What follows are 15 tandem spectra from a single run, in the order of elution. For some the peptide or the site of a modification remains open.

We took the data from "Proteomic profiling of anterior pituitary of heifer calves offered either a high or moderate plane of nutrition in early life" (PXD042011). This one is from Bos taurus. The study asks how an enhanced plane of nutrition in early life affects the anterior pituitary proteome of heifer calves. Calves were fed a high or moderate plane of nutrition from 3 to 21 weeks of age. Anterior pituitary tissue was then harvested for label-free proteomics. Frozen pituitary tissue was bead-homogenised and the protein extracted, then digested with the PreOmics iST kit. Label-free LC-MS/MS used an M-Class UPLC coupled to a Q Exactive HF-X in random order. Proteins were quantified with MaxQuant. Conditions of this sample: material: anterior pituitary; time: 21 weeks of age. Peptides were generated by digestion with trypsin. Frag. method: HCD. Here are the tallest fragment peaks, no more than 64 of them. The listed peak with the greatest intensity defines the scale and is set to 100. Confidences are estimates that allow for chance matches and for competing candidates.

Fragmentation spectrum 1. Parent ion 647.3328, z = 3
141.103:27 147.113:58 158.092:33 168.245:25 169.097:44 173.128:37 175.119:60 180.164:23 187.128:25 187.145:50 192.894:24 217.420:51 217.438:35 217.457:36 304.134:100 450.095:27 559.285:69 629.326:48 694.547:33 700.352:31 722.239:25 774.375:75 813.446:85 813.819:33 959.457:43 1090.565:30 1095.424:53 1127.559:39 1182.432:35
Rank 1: KNPTTSALPAGGAQSPSAER - 0.90
Chemical formula: C80H134N26O30; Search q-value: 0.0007; Observed mass: 1938.977 Da; Order not shown by the fragments: K1-S6, A7-L8, P9-A10, G11-A13, Q14-S15, P16-E19
Interpreted peaks:
141.103 27 ?
147.113 58 ?
158.092 33 y1-17
168.245 25 ?
169.097 44 ?
173.128 37 ?
175.119 60 y1
180.164 23 ?
187.128 25 ?
187.145 50 ?
192.894 24 ?
217.420 51 ?
217.438 35 ?
217.457 36 ?
304.134 100 ?
450.095 27 ?
559.285 69 y5
629.326 48 b6
694.547 33 ?
700.352 31 ?
722.239 25 ?
774.375 75 y7
813.446 85 b8
813.819 33 ?
959.457 43 y10
1090.565 30 ?
1095.424 53 ?
1127.559 39 ?
1182.432 35 ?

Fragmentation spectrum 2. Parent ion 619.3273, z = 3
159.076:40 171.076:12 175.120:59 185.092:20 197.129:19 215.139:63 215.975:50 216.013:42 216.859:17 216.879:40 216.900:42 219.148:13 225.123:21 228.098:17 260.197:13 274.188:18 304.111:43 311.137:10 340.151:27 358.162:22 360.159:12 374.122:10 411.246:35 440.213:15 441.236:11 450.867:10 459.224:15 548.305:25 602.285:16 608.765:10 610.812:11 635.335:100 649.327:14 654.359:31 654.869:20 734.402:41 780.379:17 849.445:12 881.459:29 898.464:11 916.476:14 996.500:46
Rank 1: ASSTTTPEPIRKPWER - 0.90
Chemical formula: C81H130N24O26; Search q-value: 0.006; Observed mass: 1854.960 Da; Order not shown by the fragments: A1-S2, S3-T6, P7-K12, P13-E15
Interpreted peaks:
159.076 40 b2
171.076 12 ?
175.120 59 y1
185.092 20 ?
197.129 19 ?
215.139 63 ?
215.975 50 ?
216.013 42 ?
216.859 17 ?
216.879 40 ?
216.900 42 ?
219.148 13 ?
225.123 21 ?
228.098 17 b3-18
260.197 13 ?
274.188 18 ?
304.111 43 ?
311.137 10 ?
340.151 27 ?
358.162 22 ?
360.159 12 ?
374.122 10 ?
411.246 35 ?
440.213 15 ?
441.236 11 ?
450.867 10 ?
459.224 15 ?
548.305 25 ?
602.285 16 ?
608.765 10 ?
610.812 11 ?
635.335 100 b12^2
649.327 14 ?
654.359 31 y10^2
654.869 20 ?
734.402 41 ?
780.379 17 ?
849.445 12 y14^2
881.459 29 ?
898.464 11 ?
916.476 14 ?
996.500 46 ?

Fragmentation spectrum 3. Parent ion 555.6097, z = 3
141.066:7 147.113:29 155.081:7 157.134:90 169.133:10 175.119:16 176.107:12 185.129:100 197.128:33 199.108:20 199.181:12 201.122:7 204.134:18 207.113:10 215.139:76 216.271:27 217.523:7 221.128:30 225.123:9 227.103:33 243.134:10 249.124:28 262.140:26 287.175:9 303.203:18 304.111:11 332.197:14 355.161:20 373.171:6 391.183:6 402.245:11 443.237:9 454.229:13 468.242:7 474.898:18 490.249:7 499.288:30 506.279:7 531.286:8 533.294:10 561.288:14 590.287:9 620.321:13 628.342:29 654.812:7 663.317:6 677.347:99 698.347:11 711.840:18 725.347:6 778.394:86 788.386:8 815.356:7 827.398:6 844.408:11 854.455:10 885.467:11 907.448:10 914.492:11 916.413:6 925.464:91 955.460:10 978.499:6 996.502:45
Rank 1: ELPEQLQEHAVEDK - 0.99
Chemical formula: C71H113N19O27; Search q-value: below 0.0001; Observed mass: 1663.807 Da; Order not shown by the fragments: E1-L2, E4-L6
Interpreted peaks:
141.066 7 ?
147.113 29 y1
155.081 7 ?
157.134 90 ?
169.133 10 ?
175.119 16 ?
176.107 12 ?
185.129 100 ?
197.128 33 ?
199.108 20 ?
199.181 12 ?
201.122 7 ?
204.134 18 ?
207.113 10 ?
215.139 76 a2
216.271 27 ?
217.523 7 ?
221.128 30 ?
225.123 9 b2-18
227.103 33 ?
243.134 10 b2
249.124 28 ?
262.140 26 y2
287.175 9 ?
303.203 18 ?
304.111 11 ?
332.197 14 ?
355.161 20 ?
373.171 6 y3-18
391.183 6 y3
402.245 11 ?
443.237 9 ?
454.229 13 ?
468.242 7 ?
474.898 18 y12^3
490.249 7 y4
499.288 30 ?
506.279 7 ?
531.286 8 ?
533.294 10 ?
561.288 14 y5
590.287 9 y10-17^2
620.321 13 ?
628.342 29 ?
654.812 7 y11-17^2
663.317 6 y11^2
677.347 99 ?
698.347 11 y6
711.840 18 y12^2
725.347 6 ?
778.394 86 ?
788.386 8 ?
815.356 7 ?
827.398 6 y7
844.408 11 ?
854.455 10 ?
885.467 11 ?
907.448 10 ?
914.492 11 ?
916.413 6 ?
925.464 91 ?
955.460 10 y8
978.499 6 ?
996.502 45 ?

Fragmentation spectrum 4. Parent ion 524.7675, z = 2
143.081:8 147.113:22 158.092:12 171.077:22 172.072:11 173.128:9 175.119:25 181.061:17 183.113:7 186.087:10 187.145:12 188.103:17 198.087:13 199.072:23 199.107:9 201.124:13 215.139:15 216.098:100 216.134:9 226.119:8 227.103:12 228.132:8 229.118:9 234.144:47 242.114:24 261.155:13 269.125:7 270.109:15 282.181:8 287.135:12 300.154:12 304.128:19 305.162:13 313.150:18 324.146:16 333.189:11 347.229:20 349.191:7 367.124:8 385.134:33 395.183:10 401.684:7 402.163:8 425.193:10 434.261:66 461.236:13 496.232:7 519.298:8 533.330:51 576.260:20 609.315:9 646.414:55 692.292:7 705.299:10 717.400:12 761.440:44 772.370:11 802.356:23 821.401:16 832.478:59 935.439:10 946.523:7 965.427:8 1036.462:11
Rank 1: INGNMGLAMK - 0.90
Chemical formula: C43H77N13O13S2; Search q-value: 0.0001; Observed mass: 1047.520 Da; Order not shown by the fragments: G3-M5, G6-L7, A8-M9
Interpreted peaks:
143.081 8 ?
147.113 22 y1
158.092 12 ?
171.077 22 ?
172.072 11 ?
173.128 9 ?
175.119 25 ?
181.061 17 ?
183.113 7 ?
186.087 10 ?
187.145 12 ?
188.103 17 ?
198.087 13 ?
199.072 23 ?
199.107 9 ?
201.124 13 ?
215.139 15 ?
216.098 100 ?
216.134 9 ?
226.119 8 ?
227.103 12 ?
228.132 8 b2
229.118 9 ?
234.144 47 ?
242.114 24 ?
261.155 13 ?
269.125 7 ?
270.109 15 ?
282.181 8 ?
287.135 12 ?
300.154 12 ?
304.128 19 ?
305.162 13 ?
313.150 18 ?
324.146 16 ?
333.189 11 ?
347.229 20 ?
349.191 7 y3
367.124 8 ?
385.134 33 ?
395.183 10 ?
401.684 7 ?
402.163 8 ?
425.193 10 ?
434.261 66 ?
461.236 13 ?
496.232 7 ?
519.298 8 y5
533.330 51 ?
576.260 20 ?
609.315 9 ?
646.414 55 ?
692.292 7 ?
705.299 10 ?
717.400 12 ?
761.440 44 ?
772.370 11 ?
802.356 23 ?
821.401 16 y8
832.478 59 ?
935.439 10 y9
946.523 7 ?
965.427 8 ?
1036.462 11 ?
Another precursor seems to contribute: TNADLVSLSK, 2+, precursor 524.29. Ions: b2 216.098, y2 234.144, b3 287.135, y3 347.229, b4 402.163, y4 434.261, y5 533.330, y6 646.414, y7 761.440, y8 832.478, y9 946.523

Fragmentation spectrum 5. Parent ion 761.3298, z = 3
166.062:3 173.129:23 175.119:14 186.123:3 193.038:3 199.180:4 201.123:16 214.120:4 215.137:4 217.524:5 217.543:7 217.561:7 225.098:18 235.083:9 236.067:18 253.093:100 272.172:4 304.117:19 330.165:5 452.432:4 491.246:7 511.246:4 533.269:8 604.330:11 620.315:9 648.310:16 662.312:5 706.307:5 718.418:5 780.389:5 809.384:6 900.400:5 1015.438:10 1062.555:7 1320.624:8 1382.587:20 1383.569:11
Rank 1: DHPDLQGHPTDEMFESVGDR - 0.90
Chemical formula: C95H140N28O36S; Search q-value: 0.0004; Observed mass: 2280.968 Da; Order not shown by the fragments: D1-H2, P3-Q6, G7-H8, P9-M13, S16-D19
Interpreted peaks:
166.062 3 ?
173.129 23 ?
175.119 14 y1
186.123 3 ?
193.038 3 ?
199.180 4 ?
201.123 16 ?
214.120 4 ?
215.137 4 ?
217.524 5 ?
217.543 7 ?
217.561 7 ?
225.098 18 a2
235.083 9 b2-18
236.067 18 ?
253.093 100 b2
272.172 4 ?
304.117 19 ?
330.165 5 ?
452.432 4 ?
491.246 7 ?
511.246 4 ?
533.269 8 y5
604.330 11 ?
620.315 9 ?
648.310 16 int. PDLQGH
662.312 5 y6
706.307 5 b6
718.418 5 ?
780.389 5 ?
809.384 6 y7
900.400 5 b8
1015.438 10 y18^2
1062.555 7 ?
1320.624 8 ?
1382.587 20 y12
1383.569 11 ?

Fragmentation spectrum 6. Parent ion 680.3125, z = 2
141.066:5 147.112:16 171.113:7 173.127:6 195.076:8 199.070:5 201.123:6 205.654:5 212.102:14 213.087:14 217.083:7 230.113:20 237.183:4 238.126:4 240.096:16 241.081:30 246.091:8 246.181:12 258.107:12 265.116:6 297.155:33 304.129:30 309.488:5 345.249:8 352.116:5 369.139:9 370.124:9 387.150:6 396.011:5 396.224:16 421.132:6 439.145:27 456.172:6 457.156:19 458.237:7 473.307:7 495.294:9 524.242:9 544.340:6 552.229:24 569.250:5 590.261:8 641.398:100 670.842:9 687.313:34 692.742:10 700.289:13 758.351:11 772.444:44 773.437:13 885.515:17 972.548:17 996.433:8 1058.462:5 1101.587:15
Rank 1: AVMNWAPPGC(cam)EK - 0.90
Chemical formula: C59H90N16O17S2; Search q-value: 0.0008; Observed mass: 1358.610 Da; Order not shown by the fragments: A1-V2, M3-W5, P8-E11
Interpreted peaks:
141.066 5 ?
147.112 16 y1
171.113 7 b2
173.127 6 ?
195.076 8 ?
199.070 5 ?
201.123 6 ?
205.654 5 ?
212.102 14 ?
213.087 14 ?
217.083 7 ?
230.113 20 ?
237.183 4 ?
238.126 4 ?
240.096 16 ?
241.081 30 ?
246.091 8 ?
246.181 12 ?
258.107 12 ?
265.116 6 ?
297.155 33 ?
304.129 30 ?
309.488 5 ?
345.249 8 ?
352.116 5 ?
369.139 9 ?
370.124 9 ?
387.150 6 ?
396.011 5 ?
396.224 16 ?
421.132 6 ?
439.145 27 ?
456.172 6 ?
457.156 19 ?
458.237 7 ?
473.307 7 ?
495.294 9 ?
524.242 9 ?
544.340 6 ?
552.229 24 ?
569.250 5 ?
590.261 8 y5
641.398 100 ?
670.842 9 ?
687.313 34 y6
692.742 10 ?
700.289 13 ?
758.351 11 y7
772.444 44 ?
773.437 13 ?
885.515 17 ?
972.548 17 ?
996.433 8 ?
1058.462 5 ?
1101.587 15 ?

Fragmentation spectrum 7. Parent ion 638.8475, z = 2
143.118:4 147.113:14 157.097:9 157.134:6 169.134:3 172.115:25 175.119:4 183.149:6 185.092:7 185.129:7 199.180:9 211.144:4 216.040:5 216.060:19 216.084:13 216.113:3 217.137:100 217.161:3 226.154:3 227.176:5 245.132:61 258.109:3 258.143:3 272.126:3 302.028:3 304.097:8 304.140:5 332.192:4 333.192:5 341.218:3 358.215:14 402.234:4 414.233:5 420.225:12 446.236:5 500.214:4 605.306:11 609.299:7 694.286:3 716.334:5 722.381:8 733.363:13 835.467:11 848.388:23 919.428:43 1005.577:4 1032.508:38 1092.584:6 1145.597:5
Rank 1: SPSGLLLYNGQK - 0.90
Chemical formula: C57H93N15O18; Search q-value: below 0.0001; Observed mass: 1275.680 Da; Order not shown by the fragments: S1-P2, G4-L5, G10-Q11
Interpreted peaks:
143.118 4 ?
147.113 14 y1
157.097 9 a2
157.134 6 ?
169.134 3 ?
172.115 25 ?
175.119 4 ?
183.149 6 ?
185.092 7 b2
185.129 7 ?
199.180 9 ?
211.144 4 ?
216.040 5 ?
216.060 19 ?
216.084 13 ?
216.113 3 ?
217.137 100 ?
217.161 3 ?
226.154 3 ?
227.176 5 ?
245.132 61 ?
258.109 3 ?
258.143 3 y2-17
272.126 3 b3
302.028 3 ?
304.097 8 ?
304.140 5 ?
332.192 4 y3
333.192 5 ?
341.218 3 ?
358.215 14 ?
402.234 4 ?
414.233 5 ?
420.225 12 ?
446.236 5 y4
500.214 4 ?
605.306 11 ?
609.299 7 y5
694.286 3 ?
716.334 5 ?
722.381 8 y6
733.363 13 ?
835.467 11 y7
848.388 23 ?
919.428 43 ?
1005.577 4 y9
1032.508 38 ?
1092.584 6 ?
1145.597 5 ?

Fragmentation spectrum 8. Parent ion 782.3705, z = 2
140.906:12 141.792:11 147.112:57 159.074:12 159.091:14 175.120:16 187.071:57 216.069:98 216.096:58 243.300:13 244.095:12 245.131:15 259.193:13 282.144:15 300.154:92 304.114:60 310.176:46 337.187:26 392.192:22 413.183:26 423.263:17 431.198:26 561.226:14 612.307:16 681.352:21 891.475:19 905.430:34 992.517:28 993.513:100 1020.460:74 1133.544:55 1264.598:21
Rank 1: EGLMLDSHEELYK - 0.99
Chemical formula: C68H106N16O24S; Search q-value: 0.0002; Observed mass: 1562.726 Da; Order not shown by the fragments: E1-G2, S7-H8
Interpreted peaks:
140.906 12 ?
141.792 11 ?
147.112 57 y1
159.074 12 a2
159.091 14 ?
175.120 16 ?
187.071 57 b2
216.069 98 ?
216.096 58 ?
243.300 13 ?
244.095 12 ?
245.131 15 int. LM
259.193 13 ?
282.144 15 b3-18
300.154 92 b3
304.114 60 ?
310.176 46 y2
337.187 26 ?
392.192 22 ?
413.183 26 b4-18
423.263 17 y3
431.198 26 b4
561.226 14 ?
612.307 16 ?
681.352 21 y5
891.475 19 ?
905.430 34 y7
992.517 28 ?
993.513 100 ?
1020.460 74 y8
1133.544 55 y9
1264.598 21 y10

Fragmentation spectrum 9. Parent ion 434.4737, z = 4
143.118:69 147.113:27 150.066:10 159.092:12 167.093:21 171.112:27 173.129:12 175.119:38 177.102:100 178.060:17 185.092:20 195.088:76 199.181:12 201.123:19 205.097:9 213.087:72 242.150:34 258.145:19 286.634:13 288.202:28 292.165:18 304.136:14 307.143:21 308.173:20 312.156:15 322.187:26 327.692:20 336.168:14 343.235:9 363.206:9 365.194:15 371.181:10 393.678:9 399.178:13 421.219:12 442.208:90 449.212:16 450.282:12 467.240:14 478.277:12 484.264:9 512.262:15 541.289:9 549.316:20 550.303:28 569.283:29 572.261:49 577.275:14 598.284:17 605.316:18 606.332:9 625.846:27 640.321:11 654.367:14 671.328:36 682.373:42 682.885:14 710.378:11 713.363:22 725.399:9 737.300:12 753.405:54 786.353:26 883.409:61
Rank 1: GFGHIGIAVPDVHGAC(cam)K - 0.99
Chemical formula: C77H119N23O21S; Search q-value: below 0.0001; Observed mass: 1733.866 Da; Order not shown by the fragments: G1-F2, G3-H4, H13-A15
Interpreted peaks:
143.118 69 ?
147.113 27 y1
150.066 10 ?
159.092 12 ?
167.093 21 ?
171.112 27 ?
173.129 12 ?
175.119 38 ?
177.102 100 a2
178.060 17 ?
185.092 20 ?
195.088 76 ?
199.181 12 ?
201.123 19 ?
205.097 9 b2
213.087 72 ?
242.150 34 int. GIA
258.145 19 ?
286.634 13 y5^2
288.202 28 ?
292.165 18 ?
304.136 14 ?
307.143 21 y2
308.173 20 int. GHI
312.156 15 int. VPD
322.187 26 ?
327.692 20 ?
336.168 14 y6^2
343.235 9 ?
363.206 9 ?
365.194 15 int. GHIG
371.181 10 a4
393.678 9 y7^2
399.178 13 b4
421.219 12 ?
442.208 90 y8^2
449.212 16 int. PDVH
450.282 12 ?
467.240 14 ?
478.277 12 ?
484.264 9 a5
512.262 15 b5
541.289 9 a6
549.316 20 ?
550.303 28 ?
569.283 29 b6
572.261 49 y5
577.275 14 int. PDVHGA
598.284 17 ?
605.316 18 ?
606.332 9 ?
625.846 27 ?
640.321 11 ?
654.367 14 a7
671.328 36 y6
682.373 42 b7
682.885 14 ?
710.378 11 ?
713.363 22 ?
725.399 9 ?
737.300 12 ?
753.405 54 b8
786.353 26 y7
883.409 61 y8

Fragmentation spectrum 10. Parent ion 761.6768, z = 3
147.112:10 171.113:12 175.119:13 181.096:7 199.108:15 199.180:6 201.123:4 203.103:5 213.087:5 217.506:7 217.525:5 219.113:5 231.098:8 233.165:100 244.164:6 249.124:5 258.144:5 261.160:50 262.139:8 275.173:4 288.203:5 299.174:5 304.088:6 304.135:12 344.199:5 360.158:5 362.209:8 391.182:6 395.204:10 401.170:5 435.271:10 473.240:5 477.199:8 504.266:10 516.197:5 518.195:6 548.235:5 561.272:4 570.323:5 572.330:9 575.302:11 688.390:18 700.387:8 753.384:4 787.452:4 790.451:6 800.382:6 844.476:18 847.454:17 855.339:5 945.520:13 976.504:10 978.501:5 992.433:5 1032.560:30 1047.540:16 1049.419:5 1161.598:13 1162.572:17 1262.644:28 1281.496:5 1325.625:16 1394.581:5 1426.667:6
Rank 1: FLLDGDEVIMTGHC(cam)QGDGYR - 0.90
Chemical formula: C97H147N27O33S2; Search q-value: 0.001; Observed mass: 2282.009 Da; Order not shown by the fragments: F1-L2, L3-V8, M10-T11, G12-H13, C14-D17, G18-Y19
Interpreted peaks:
147.112 10 ?
171.113 12 ?
175.119 13 y1
181.096 7 ?
199.108 15 ?
199.180 6 ?
201.123 4 ?
203.103 5 ?
213.087 5 ?
217.506 7 ?
217.525 5 ?
219.113 5 ?
231.098 8 ?
233.165 100 a2
244.164 6 ?
249.124 5 ?
258.144 5 ?
261.160 50 b2
262.139 8 ?
275.173 4 ?
288.203 5 ?
299.174 5 ?
304.088 6 ?
304.135 12 ?
344.199 5 int. VIM
360.158 5 ?
362.209 8 ?
391.182 6 ?
395.204 10 y3
401.170 5 ?
435.271 10 ?
473.240 5 int. EVIM
477.199 8 ?
504.266 10 ?
516.197 5 ?
518.195 6 ?
548.235 5 ?
561.272 4 ?
570.323 5 ?
572.330 9 ?
575.302 11 ?
688.390 18 ?
700.387 8 ?
753.384 4 ?
787.452 4 ?
790.451 6 ?
800.382 6 ?
844.476 18 ?
847.454 17 ?
855.339 5 y7
945.520 13 ?
976.504 10 ?
978.501 5 ?
992.433 5 ?
1032.560 30 ?
1047.540 16 ?
1049.419 5 y9
1161.598 13 ?
1162.572 17 ?
1262.644 28 ?
1281.496 5 y11
1325.625 16 ?
1394.581 5 y12
1426.667 6 ?
Another precursor seems to contribute: LFTESTGVLALEDK, 2+, precursor 761.90. Ions: y1 147.112, y2 262.139, b3 362.209, y3 391.182, y4 504.266, y5 575.302, y6 688.390, y7 787.452, y8 844.476, y9 945.520, y10 1032.560, y11 1161.598, y12 1262.644

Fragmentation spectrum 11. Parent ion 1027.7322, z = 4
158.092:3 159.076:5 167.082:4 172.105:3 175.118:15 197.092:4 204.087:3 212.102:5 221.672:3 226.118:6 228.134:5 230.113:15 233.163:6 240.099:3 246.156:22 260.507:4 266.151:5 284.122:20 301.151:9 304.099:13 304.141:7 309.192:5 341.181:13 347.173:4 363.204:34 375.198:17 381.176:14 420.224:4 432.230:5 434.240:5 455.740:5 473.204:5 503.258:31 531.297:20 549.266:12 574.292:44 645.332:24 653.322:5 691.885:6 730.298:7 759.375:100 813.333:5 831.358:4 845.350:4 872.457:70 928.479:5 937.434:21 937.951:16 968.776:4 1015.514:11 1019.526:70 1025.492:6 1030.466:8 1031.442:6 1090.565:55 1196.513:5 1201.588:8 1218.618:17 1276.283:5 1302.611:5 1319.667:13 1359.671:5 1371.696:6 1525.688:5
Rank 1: DAPPPAPAPQTASPTEEDRMPPYDEQTQAFINAAQEAR - 0.90
Chemical formula: C176H267N49O63S; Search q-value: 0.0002; Observed mass: 4106.900 Da; Order not shown by the fragments: D1-P3, P5-A6, P7-S13, T15-M20, P21-Q26
Interpreted peaks:
158.092 3 y1-17
159.076 5 a2
167.082 4 ?
172.105 3 ?
175.118 15 y1
197.092 4 ?
204.087 3 ?
212.102 5 int. QT-18
221.672 3 ?
226.118 6 int. PQ
228.134 5 int. IN
230.113 15 int. QT
233.163 6 ?
240.099 3 ?
246.156 22 y2
260.507 4 ?
266.151 5 int. APP
284.122 20 b3
301.151 9 int. QTA
304.099 13 ?
304.141 7 ?
309.192 5 ?
341.181 13 ?
347.173 4 int. QAF
363.204 34 int. APPP
375.198 17 y3
381.176 14 b4
420.224 4 ?
432.230 5 ?
434.240 5 int. PPAPA
455.740 5 ?
473.204 5 int. PPYD
503.258 31 y4
531.297 20 ?
549.266 12 b6
574.292 44 y5
645.332 24 y6
653.322 5 ?
691.885 6 ?
730.298 7 int. PPYDEQ
759.375 100 y7
813.333 5 ?
831.358 4 ?
845.350 4 ?
872.457 70 y8
928.479 5 ?
937.434 21 y24^3
937.951 16 ?
968.776 4 ?
1015.514 11 ?
1019.526 70 y9
1025.492 6 b11-18
1030.466 8 b20^2
1031.442 6 ?
1090.565 55 y10
1196.513 5 ?
1201.588 8 b13
1218.618 17 y11
1276.283 5 ?
1302.611 5 ?
1319.667 13 y12
1359.671 5 ?
1371.696 6 ?
1525.688 5 ?

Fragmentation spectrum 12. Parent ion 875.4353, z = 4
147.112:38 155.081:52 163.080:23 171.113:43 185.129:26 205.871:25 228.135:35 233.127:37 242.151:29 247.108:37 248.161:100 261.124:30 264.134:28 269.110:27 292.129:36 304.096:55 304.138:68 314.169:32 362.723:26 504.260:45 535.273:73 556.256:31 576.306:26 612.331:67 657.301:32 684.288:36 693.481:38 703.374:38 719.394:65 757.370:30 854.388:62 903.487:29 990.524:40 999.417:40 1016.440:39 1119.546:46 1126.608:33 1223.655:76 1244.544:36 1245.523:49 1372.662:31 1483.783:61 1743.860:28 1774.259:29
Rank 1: QYPANQGQEVEYLVTGTHPYPPGPGVALTADTK - 0.90
Chemical formula: C157H236N40O51; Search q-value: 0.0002; Observed mass: 3497.712 Da; Order not shown by the fragments: Q1-Y2, P3-E9, V10-E11, Y12-H18, P19-Y20, P22-V26, A27-L28, T29-D31
Interpreted peaks:
147.112 38 y1
155.081 52 ?
163.080 23 ?
171.113 43 ?
185.129 26 ?
205.871 25 ?
228.135 35 int. GVA
233.127 37 ?
242.151 29 ?
247.108 37 ?
248.161 100 y2
261.124 30 ?
264.134 28 a2
269.110 27 ?
292.129 36 b2
304.096 55 ?
304.138 68 ?
314.169 32 ?
362.723 26 ?
504.260 45 ?
535.273 73 y5
556.256 31 b5-18
576.306 26 ?
612.331 67 y13^2
657.301 32 ?
684.288 36 ?
693.481 38 ?
703.374 38 ?
719.394 65 y7
757.370 30 ?
854.388 62 ?
903.487 29 ?
990.524 40 ?
999.417 40 b9-17
1016.440 39 b9
1119.546 46 ?
1126.608 33 y12
1223.655 76 y13
1244.544 36 b11
1245.523 49 ?
1372.662 31 ?
1483.783 61 y15
1743.860 28 ?
1774.259 29 ?

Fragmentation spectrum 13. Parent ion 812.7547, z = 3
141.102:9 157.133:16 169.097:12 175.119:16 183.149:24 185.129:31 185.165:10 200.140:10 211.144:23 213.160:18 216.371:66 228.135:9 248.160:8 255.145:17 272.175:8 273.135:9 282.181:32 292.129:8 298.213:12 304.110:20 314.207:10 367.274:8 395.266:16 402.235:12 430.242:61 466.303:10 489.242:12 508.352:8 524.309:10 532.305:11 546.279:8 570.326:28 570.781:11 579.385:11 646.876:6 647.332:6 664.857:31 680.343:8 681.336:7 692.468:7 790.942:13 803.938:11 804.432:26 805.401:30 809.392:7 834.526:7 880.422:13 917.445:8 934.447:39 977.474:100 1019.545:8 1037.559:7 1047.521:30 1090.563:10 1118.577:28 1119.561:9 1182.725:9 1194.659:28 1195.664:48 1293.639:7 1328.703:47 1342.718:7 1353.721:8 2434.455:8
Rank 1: VLTPASALQSSYQIPAETSVMSR - 0.90
Chemical formula: C105H174N28O36S; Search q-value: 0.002; Observed mass: 2435.242 Da; Order not shown by the fragments: V1-L2, P4-Q13, T18-S22
Interpreted peaks:
141.102 9 ?
157.133 16 ?
169.097 12 ?
175.119 16 y1
183.149 24 ?
185.129 31 ?
185.165 10 a2
200.140 10 ?
211.144 23 ?
213.160 18 b2
216.371 66 ?
228.135 9 ?
248.160 8 ?
255.145 17 ?
272.175 8 ?
273.135 9 ?
282.181 32 int. IPA
292.129 8 ?
298.213 12 ?
304.110 20 ?
314.207 10 b3
367.274 8 ?
395.266 16 ?
402.235 12 ?
430.242 61 ?
466.303 10 ?
489.242 12 y9^2
508.352 8 ?
524.309 10 ?
532.305 11 ?
546.279 8 ?
570.326 28 ?
570.781 11 ?
579.385 11 ?
646.876 6 ?
647.332 6 ?
664.857 31 ?
680.343 8 y6
681.336 7 ?
692.468 7 ?
790.942 13 ?
803.938 11 ?
804.432 26 ?
805.401 30 ?
809.392 7 y7
834.526 7 ?
880.422 13 y8
917.445 8 ?
934.447 39 ?
977.474 100 y9
1019.545 8 ?
1037.559 7 b11-18
1047.521 30 ?
1090.563 10 y10
1118.577 28 ?
1119.561 9 ?
1182.725 9 ?
1194.659 28 ?
1195.664 48 ?
1293.639 7 ?
1328.703 47 b13-18
1342.718 7 ?
1353.721 8 ?
2434.455 8 ?

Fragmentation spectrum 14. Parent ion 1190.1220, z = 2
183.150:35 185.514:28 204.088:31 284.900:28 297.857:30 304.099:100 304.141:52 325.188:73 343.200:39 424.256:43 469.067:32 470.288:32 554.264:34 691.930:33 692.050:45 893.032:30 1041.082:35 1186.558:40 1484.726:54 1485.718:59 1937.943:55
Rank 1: AVATVGPISVAIDAGHTSFQFYK - 0.60; alternatively another sequence or form - 0.40
Observed mass: 2378.229 Da
Interpreted peaks:
183.150 35 ?
185.514 28 ?
204.088 31 ?
284.900 28 ?
297.857 30 ?
304.099 100 ?
304.141 52 ?
325.188 73 b4-18
343.200 39 b4
424.256 43 b5-18
469.067 32 ?
470.288 32 ?
554.264 34 ?
691.930 33 ?
692.050 45 ?
893.032 30 ?
1041.082 35 ?
1186.558 40 ?
1484.726 54 y13
1485.718 59 y13 13C
1937.943 55 y18

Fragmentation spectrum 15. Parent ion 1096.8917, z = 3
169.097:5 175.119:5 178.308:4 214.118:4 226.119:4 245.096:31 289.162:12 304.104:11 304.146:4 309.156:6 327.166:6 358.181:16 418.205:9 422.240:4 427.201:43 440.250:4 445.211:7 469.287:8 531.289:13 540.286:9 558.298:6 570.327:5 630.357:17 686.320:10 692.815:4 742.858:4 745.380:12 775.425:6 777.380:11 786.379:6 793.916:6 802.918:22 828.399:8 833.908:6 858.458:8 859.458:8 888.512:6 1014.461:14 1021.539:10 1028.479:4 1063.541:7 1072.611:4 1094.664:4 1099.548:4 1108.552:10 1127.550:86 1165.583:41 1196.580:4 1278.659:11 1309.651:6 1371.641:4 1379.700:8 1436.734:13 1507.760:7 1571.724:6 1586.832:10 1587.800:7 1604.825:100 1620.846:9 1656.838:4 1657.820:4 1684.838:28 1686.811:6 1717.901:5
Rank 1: VNVRPM(ox)DGELPM(ox)LSLPAGTLGSYLDVLENR - 0.99
Chemical formula: C142H234N38O47S2; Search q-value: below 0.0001; Observed mass: 3287.653 Da; Order not shown by the fragments: V1-N2, V3-R4, P5-D7, G8-E9, P11-M12
Interpreted peaks:
169.097 5 int. PA
175.119 5 y1
178.308 4 ?
214.118 4 b2
226.119 4 int. PAG
245.096 31 int. PM(ox)
289.162 12 y2
304.104 11 ?
304.146 4 ?
309.156 6 ?
327.166 6 int. PAGT
358.181 16 int. LPM(ox)
418.205 9 y3
422.240 4 ?
427.201 43 ?
440.250 4 int. PAGTL
445.211 7 int. PM(ox)LS
469.287 8 b4
531.289 13 y4
540.286 9 ?
558.298 6 int. PM(ox)LSL
570.327 5 ?
630.357 17 y5
686.320 10 b12^2
692.815 4 ?
742.858 4 b13^2
745.380 12 y6
775.425 6 ?
777.380 11 b14-18^2
786.379 6 b14^2
793.916 6 y15-18^2
802.918 22 y15^2
828.399 8 b7
833.908 6 b15-18^2
858.458 8 y7
859.458 8 y16^2
888.512 6 ?
1014.461 14 b9
1021.539 10 y8
1028.479 4 ?
1063.541 7 ?
1072.611 4 ?
1094.664 4 ?
1099.548 4 a10
1108.552 10 y9
1127.550 86 b10
1165.583 41 y10
1196.580 4 ?
1278.659 11 y11
1309.651 6 ?
1371.641 4 b12
1379.700 8 y12
1436.734 13 y13
1507.760 7 y14
1571.724 6 ?
1586.832 10 y15-18
1587.800 7 y15-17
1604.825 100 y15
1620.846 9 b15-64
1656.838 4 a15
1657.820 4 ?
1684.838 28 b15
1686.811 6 ?
1717.901 5 y16